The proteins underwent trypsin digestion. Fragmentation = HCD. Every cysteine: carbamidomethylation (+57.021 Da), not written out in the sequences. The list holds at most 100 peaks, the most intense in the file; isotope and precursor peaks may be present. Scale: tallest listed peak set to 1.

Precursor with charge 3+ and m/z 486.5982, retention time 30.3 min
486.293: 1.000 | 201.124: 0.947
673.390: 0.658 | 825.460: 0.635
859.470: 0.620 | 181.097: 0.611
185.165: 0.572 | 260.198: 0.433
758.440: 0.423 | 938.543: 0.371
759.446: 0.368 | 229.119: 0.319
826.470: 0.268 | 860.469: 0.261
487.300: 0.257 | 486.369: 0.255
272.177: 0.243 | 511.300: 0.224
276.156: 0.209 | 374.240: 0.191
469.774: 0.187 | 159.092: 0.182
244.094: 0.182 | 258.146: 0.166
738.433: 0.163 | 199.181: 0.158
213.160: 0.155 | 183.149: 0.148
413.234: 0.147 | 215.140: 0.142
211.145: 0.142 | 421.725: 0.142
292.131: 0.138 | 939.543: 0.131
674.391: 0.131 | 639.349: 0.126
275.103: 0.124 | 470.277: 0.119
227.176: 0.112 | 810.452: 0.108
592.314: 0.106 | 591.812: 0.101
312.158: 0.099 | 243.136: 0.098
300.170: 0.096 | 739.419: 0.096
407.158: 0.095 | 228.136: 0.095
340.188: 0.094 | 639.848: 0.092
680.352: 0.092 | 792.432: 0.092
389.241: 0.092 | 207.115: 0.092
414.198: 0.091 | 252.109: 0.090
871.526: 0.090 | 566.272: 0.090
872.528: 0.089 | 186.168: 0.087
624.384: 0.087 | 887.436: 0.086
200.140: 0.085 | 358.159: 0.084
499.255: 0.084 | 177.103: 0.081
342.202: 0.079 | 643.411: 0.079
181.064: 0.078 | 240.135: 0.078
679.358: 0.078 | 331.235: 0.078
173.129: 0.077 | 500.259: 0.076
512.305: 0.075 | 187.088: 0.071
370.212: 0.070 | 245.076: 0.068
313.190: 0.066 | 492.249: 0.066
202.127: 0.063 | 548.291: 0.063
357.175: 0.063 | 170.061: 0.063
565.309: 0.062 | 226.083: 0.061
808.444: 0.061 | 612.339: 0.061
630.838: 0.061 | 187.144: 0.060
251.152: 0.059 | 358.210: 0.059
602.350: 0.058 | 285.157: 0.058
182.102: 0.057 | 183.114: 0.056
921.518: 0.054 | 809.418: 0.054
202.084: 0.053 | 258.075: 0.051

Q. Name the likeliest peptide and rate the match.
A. YQDILSNLHNLK
Posterior probability: 99%
Also possible: none

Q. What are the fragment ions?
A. 825.460 -> y7, 260.198 -> y2, 938.543 -> y8, 826.470 -> y7+i, 511.300 -> y4, 374.240 -> y3, 469.774 -> y8^2, 738.433 -> y6, 413.234 -> y7^2, 292.131 -> b2, 939.543 -> y8+i, 639.349 -> y11-NH3^2, 275.103 -> b2-NH3, 470.277 -> y8^2+i, 407.158 -> b3, 639.848 -> y11-NH3^2+i, 624.384 -> y5, 342.202 -> int. DIL, 512.305 -> y4+i, 357.175 -> int. QDI, 921.518 -> y8-NH3

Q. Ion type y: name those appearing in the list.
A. y2, y3, y4, y5, y6, y7 and y8.

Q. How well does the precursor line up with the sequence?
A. The calculated m/z equals 486.5964; accordingly, the error equals +3.7 ppm.

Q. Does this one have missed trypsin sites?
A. Zero missed sites.

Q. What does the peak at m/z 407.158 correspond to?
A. m/z 407.158: b3, the first 3 residues (YQD), charge 1+.